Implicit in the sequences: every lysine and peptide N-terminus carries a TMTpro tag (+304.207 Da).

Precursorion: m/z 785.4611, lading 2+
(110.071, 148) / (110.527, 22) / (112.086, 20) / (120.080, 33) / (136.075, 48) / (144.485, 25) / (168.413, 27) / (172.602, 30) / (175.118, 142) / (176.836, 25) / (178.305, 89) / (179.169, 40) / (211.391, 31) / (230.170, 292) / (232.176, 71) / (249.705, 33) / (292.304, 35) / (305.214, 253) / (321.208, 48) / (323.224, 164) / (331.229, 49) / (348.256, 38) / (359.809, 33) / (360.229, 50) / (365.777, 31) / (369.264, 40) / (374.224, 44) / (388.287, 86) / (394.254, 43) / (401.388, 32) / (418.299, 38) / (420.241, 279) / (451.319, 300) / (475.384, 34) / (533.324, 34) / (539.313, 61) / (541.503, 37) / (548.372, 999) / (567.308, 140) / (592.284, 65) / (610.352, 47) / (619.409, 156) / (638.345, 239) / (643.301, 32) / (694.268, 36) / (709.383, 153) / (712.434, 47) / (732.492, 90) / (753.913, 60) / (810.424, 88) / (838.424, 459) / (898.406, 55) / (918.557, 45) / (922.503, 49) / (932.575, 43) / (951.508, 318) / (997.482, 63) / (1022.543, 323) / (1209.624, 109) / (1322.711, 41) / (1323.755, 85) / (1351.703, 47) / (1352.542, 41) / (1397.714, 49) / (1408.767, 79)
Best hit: N[+0.9840]FAAELAPK [99%]
PTMs: deamidation on N1
Chemical formula: C60[13C]14H118N12[15N]4O20
Calculated mass: 1568.9059 Da
Error: +1.1 ppm
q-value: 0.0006
Peak labels: 451.319 -> y1+; 548.372 -> y2+; 619.409 -> y3+; 732.492 -> y4+; 932.575 -> y6+; 420.241 -> b1+; 567.308 -> b2+; 638.345 -> b3+; 709.383 -> b4+; 838.424 -> b5+; 951.508 -> b6+; 1022.543 -> b7+; 539.313 -> a2+; 610.352 -> a3+; 810.424 -> a5+; 120.080 -> imm. F; 305.214 -> whole tag

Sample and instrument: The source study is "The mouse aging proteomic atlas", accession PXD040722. Organism: Mus musculus. Proteins were subjected to digestion with trypsin. What were the spectra measured on? Orbitrap Fusion Lumos.